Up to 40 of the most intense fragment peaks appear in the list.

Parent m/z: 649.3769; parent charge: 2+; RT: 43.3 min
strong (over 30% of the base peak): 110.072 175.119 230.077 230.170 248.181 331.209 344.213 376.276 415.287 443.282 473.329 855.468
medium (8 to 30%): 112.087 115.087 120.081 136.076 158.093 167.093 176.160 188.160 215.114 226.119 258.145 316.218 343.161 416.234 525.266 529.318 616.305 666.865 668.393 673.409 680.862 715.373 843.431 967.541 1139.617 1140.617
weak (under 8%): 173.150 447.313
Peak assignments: 175.119 y1, 331.209 y3, 855.468 y8, 344.213 b1, 443.282 b2, 668.393 b4, 967.541 b7, 158.093 y1-17, 215.114 y2-17, 316.218 a1, 415.287 a2, 343.161 int ADVG, 525.266 int PQLAD, 112.087 imm. R-17, 230.170 whole tag
Best hit: (tmt)-NVPQLADVGR, 99%
Theoretical neutral mass: 1296.7353 Da | Intensity explained: 52% | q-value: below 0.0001 | Species: Synechococcus elongatus | Observed mass: 1296.739 Da | Residues the ladder does not order: P3-Q4, L5-D7, V8-G9

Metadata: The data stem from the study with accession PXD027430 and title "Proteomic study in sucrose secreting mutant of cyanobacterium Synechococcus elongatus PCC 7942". The sample under study is from Synechococcus elongatus PCC 7942 = FACHB-805. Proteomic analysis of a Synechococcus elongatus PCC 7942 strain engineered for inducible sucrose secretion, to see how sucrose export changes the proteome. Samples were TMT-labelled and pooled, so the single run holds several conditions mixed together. The sample: strain: PCC 7942. Proteins were proteolysed with trypsin. The instrument was Q Exactive HF.